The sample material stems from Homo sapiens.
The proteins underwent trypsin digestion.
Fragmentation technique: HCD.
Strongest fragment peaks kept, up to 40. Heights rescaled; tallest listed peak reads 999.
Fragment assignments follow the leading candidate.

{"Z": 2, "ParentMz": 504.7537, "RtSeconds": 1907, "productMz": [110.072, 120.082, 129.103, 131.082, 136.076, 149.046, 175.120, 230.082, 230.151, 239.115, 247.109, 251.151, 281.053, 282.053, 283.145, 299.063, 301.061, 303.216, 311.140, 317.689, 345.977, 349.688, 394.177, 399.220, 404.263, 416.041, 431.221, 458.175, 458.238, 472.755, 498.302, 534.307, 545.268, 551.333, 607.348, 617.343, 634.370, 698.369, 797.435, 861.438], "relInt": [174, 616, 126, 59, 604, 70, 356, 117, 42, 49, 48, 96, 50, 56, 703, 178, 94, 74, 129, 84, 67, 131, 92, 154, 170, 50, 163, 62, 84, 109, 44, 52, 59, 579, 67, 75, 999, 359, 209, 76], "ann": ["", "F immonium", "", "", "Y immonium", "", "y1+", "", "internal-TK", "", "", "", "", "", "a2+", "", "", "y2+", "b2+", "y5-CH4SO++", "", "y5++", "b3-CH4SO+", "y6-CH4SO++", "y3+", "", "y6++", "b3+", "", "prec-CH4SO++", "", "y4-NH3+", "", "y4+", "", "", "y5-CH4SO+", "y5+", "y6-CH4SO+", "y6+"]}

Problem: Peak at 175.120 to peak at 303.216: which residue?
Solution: gap=128.096; residue=lysine (K); residue mass=128.095

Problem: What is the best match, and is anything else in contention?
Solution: FYM(ox)FTKR (almost certain, 99%)

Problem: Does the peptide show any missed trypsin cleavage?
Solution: It contains 1, located after K6.

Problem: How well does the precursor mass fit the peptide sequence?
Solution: The computed m/z is 504.7522; the error is therefore +2.9 ppm.